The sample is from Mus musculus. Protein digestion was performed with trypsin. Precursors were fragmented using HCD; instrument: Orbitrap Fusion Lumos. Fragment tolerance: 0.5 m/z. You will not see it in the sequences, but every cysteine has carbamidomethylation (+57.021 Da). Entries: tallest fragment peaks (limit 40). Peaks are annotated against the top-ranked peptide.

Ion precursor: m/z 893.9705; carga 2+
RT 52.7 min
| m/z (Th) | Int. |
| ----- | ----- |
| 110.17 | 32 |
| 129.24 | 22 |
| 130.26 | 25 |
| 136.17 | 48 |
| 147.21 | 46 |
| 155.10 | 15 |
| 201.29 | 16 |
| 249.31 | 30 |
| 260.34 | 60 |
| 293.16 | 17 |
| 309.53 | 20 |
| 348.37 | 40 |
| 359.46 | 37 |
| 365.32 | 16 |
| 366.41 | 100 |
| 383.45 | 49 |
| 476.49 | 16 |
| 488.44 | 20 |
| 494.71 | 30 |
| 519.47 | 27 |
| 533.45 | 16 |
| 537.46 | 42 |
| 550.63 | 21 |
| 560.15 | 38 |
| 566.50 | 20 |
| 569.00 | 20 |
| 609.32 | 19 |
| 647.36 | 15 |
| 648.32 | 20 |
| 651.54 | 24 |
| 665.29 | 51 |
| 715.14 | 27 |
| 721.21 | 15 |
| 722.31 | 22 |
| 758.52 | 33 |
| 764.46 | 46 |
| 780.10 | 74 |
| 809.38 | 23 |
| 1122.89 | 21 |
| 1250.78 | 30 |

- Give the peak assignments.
  147.21  y1 +K
260.34  y2 +I
359.46  y3 +V
488.44  y4 +E
651.54  y5 +Y
722.31  y6 +A
809.38  y7 +S
1122.89  y10 +VVD
1250.78  y11 +Q
780.10  y13++ +HK(carb)
366.41  b3 +EVH
537.46  b4 +K(carb)
665.29  b5 +Q
764.46  b6 +V
533.45  b9++ +VDS
569.00  b10++ +A
715.14  b12++ +YE
129.24  y1-H2O
130.26  y1-NH3
348.37  b3-H2O
519.47  b4-H2O
647.36  b5-H2O
648.32  b5-NH3
201.29  a2
110.17  H immonium
136.17  Y immonium

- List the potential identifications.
  EVHK(carb)QVVDSAYEVIK - highly likely

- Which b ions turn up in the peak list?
  b3, b4, b5, b6, b9, b10 and b12.

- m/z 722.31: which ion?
  The ion y6 accounts for m/z 722.31: the last 6 residues (AYEVIK), charge 1+.